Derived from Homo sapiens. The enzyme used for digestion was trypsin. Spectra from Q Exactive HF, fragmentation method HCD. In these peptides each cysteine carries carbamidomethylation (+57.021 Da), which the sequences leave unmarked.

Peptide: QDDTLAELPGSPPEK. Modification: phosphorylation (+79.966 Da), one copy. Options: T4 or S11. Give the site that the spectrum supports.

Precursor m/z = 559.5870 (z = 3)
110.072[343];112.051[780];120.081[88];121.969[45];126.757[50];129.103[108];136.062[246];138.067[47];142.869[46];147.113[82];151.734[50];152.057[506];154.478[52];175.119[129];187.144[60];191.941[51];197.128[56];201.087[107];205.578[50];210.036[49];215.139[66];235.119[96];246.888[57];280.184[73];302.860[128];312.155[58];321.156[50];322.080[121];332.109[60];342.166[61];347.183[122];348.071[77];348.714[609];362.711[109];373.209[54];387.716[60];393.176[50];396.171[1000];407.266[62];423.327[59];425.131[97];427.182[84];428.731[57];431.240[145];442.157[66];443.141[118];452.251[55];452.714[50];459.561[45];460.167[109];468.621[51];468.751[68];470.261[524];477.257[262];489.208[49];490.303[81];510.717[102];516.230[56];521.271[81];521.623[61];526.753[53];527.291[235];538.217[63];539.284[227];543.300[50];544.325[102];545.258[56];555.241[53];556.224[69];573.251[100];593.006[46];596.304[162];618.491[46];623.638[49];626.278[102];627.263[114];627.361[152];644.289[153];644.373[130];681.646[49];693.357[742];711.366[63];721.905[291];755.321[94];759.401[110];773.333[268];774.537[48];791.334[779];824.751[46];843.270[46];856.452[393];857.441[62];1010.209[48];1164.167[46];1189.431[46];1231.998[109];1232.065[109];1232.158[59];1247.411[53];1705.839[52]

S11 accounts for y7²⁺ at 396.171, b7 at 773.333 and y7 at 791.334, which T4 cannot do. The site is S11, and the peptide is written QDDTLAELPGS[Phospho]PPEK.

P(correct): 99%
Ions assigned: y1-H2O (129.103); y1 (147.113); internal PGS[Phospho] (322.080); internal DDT (332.109); y7-H3PO4²⁺ (347.183); y3 (373.209); y7²⁺ (396.171); b4-H2O (442.157); b4-NH3 (443.141); y4-H2O (452.251); y8²⁺ (452.714); b4 (460.167); y4 (470.261); y5-H3PO4 (539.284); a5 (545.258); b5-H2O (555.241); b5-NH3 (556.224); b5 (573.251); y6-H3PO4 (596.304); b6-H2O (626.278); b6-NH3 (627.263); b6 (644.289); y7-H3PO4 (693.357); b7-H2O (755.321); b7 (773.333); y7 (791.334)